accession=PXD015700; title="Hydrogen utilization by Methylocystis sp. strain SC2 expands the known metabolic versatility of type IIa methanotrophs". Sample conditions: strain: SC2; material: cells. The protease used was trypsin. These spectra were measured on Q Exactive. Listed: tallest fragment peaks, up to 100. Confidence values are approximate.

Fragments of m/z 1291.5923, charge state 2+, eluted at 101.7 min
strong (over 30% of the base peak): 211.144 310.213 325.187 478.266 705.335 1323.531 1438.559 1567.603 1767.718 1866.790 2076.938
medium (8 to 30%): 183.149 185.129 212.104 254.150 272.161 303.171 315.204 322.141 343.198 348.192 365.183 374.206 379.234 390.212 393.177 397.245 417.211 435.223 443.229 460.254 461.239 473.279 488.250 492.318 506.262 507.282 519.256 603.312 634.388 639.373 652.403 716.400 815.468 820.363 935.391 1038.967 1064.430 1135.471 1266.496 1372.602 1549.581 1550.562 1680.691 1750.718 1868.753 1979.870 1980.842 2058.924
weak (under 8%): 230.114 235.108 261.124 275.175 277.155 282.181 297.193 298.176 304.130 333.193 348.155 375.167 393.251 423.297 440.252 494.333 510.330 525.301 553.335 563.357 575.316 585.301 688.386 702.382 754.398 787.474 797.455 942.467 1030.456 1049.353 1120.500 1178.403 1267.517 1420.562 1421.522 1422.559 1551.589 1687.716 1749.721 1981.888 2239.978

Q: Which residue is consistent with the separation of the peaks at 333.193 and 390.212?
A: A gap of 57.019 fits glycine (G), residue mass 57.021.

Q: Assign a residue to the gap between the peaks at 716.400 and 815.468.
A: Spacing 99.068 -> valine (V), residue mass 99.068.

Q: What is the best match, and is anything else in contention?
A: {"LASAYPIVSIEDGMAEDDWEGWK": "99%"}

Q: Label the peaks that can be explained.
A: {"y2": 333.193, "y3": 390.212, "y4": 519.256, "y5": 705.335, "y6": 820.363, "y7": 935.391, "y8": 1064.430, "y9": 1135.471, "y11": 1323.531, "y12": 1438.559, "y13": 1567.603, "y14": 1680.691, "y15": 1767.718, "y16": 1866.790, "y17": 1979.870, "y18": 2076.938, "y18^2": 1038.967, "y19": 2239.978, "y19^2": 1120.500, "b2": 185.129, "b3": 272.161, "b4": 343.198, "b5": 506.262, "b6": 603.312, "b7": 716.400, "b8": 815.468, "y12-H2O": 1420.562, "y12-NH3": 1421.522, "y13-H2O": 1549.581, "y15-H2O": 1749.721, "y18-H2O": 2058.924, "y18-NH3^2": 1030.456, "b3-H2O": 254.150, "b4-H2O": 325.187, "b5-H2O": 488.250, "b6-H2O": 585.301, "b8-H2O": 797.455, "a4": 315.204, "a5": 478.266, "a6": 575.316, "a8": 787.474, "int. PI-CO": 183.149, "int. PI": 211.144, "int. ASA-H2O": 212.104, "int. ASA": 230.114, "int. AY": 235.108, "int. YP": 261.124, "int. SAY-H2O": 304.130, "int. PIV": 310.213, "int. SAY": 322.141, "int. YPI": 374.206, "int. ASAY": 393.177, "int. PIVS": 397.245, "int. YPIV": 473.279, "int. PIVSI": 510.330, "int. PIVSIE": 639.373, "y15-H2O iso1": 1750.718}

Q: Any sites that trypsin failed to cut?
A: No, none.

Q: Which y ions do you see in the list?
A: y2, y3, y4, y5, y6, y7, y8, y9, y11, y12, y13, y14, y15, y16, y17, y18 and y19.

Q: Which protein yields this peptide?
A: Enolase (eno, A0A3G8M187, Methylocystis rosea), residues 275 to 297.

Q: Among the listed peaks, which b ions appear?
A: b2, b3, b4, b5, b6, b7 and b8.